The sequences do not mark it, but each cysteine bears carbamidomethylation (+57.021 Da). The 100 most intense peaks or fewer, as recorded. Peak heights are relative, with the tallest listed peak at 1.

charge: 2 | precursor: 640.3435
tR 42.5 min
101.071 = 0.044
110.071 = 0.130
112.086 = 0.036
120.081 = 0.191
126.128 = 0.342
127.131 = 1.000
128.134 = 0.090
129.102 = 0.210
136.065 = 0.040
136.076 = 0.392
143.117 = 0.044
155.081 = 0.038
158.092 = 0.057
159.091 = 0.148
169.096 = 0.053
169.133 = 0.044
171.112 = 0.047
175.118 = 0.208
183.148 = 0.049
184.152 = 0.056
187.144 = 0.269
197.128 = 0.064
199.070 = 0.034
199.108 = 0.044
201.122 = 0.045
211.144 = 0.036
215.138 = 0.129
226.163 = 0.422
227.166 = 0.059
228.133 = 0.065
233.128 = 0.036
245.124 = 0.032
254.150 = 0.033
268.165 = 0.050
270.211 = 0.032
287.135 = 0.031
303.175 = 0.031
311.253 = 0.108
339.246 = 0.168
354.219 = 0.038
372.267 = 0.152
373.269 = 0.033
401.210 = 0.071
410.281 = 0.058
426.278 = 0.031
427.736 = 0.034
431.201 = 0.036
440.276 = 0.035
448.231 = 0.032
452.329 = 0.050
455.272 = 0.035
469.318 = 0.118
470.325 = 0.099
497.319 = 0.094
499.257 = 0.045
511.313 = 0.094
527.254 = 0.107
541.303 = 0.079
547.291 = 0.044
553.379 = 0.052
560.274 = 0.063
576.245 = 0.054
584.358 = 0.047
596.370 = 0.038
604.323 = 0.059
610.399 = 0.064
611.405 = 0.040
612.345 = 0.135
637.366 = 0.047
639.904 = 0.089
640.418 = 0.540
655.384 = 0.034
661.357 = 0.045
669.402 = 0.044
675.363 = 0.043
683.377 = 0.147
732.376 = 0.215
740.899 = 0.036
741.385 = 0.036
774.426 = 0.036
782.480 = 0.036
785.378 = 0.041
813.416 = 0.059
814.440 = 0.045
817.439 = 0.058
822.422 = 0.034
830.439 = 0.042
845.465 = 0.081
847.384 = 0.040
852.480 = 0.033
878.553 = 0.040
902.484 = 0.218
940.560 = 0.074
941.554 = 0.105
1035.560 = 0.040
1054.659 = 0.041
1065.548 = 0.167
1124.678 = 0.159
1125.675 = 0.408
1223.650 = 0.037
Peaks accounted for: 175.118 is y1 +R | 448.231 is y3 +WS | 547.291 is y4 +V | 604.323 is y5 +G | 675.363 is y6 +A | 732.376 is y7 +G | 845.465 is y8 +L | 902.484 is y9 +G | 1065.548 is y10 +Y | 215.138 is b2 +TL | 158.092 is y1-NH3 | 245.124 is y2-NH3 | 431.201 is y3-NH3 | 197.128 is b2-H2O | 814.440 is b9-H2O | 187.144 is a2 | 228.133 is int(GLG) | 112.086 is Imm-R-NH3 | 136.076 is Imm-Y | 159.091 is Imm-W
Best candidate: TLYGLGAGVWSR
P(correct): 99%
PTMs: none; Monoisotopic mass: 1278.6721 Da; Bonds covered: 9 of 11; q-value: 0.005; Organism: Actinosynnema pretiosum; Measured neutral mass: 1278.672 Da; Order not fixed by the main ion series: T1-L2, W10-S11

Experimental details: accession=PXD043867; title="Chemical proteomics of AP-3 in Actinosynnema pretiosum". Taxonomy: Actinosynnema pretiosum. Conditions of this sample: strain: ATCC 31280; material: mycelium cell lysate; genotype: wild type; extract: photoaffinity probe pull-down, streptavidin enrichment; tmt mix: dead-YNE control probe (126) and QG-YNE AP-3 probe (127). The enzyme used for digestion was trypsin. The fragmentation method was HCD, and the measurements were made on Orbitrap Fusion Lumos.